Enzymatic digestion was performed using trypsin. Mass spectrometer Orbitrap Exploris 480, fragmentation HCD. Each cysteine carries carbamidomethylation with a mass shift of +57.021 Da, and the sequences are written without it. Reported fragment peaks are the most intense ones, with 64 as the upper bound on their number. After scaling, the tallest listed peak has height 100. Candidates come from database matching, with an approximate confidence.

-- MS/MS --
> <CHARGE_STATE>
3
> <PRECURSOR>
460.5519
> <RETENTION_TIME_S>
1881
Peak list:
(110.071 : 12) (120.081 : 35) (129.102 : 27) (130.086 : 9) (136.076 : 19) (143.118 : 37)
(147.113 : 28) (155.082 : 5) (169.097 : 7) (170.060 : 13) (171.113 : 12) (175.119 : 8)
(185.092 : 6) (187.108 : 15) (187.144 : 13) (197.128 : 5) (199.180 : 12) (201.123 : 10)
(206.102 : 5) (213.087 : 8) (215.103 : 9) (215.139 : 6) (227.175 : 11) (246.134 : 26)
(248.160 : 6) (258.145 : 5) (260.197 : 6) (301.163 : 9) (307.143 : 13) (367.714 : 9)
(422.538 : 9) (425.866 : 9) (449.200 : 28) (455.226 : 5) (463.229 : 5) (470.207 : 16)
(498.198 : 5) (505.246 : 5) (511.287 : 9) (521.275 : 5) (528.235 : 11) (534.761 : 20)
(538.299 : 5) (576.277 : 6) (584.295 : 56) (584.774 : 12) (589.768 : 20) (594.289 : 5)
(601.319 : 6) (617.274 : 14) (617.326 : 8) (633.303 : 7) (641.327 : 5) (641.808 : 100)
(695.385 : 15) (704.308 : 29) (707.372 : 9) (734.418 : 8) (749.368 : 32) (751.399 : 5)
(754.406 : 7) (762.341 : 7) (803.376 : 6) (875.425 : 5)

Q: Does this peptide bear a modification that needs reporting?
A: Nope.

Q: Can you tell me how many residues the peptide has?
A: A total of 11 residues.

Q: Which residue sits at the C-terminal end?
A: K (lysine).

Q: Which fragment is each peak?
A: 147.113 is y(1), 307.143 is y(2), 470.207 is y(3), 617.274 is y(4), 704.308 is y(5), 803.376 is y(6), 528.235 is y(8)^2, 584.774 is y(9)^2, 633.303 is y(10)^2, 422.538 is y(10)^3, 129.102 is y(1)-H2O, 130.086 is y(1)-NH3, 463.229 is internal-PIDH, 110.071 is imm H, 120.081 is imm F, 136.076 is imm Y

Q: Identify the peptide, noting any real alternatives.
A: NPIDHVSFYCK
Assignment confidence: 99%
Close rivals: none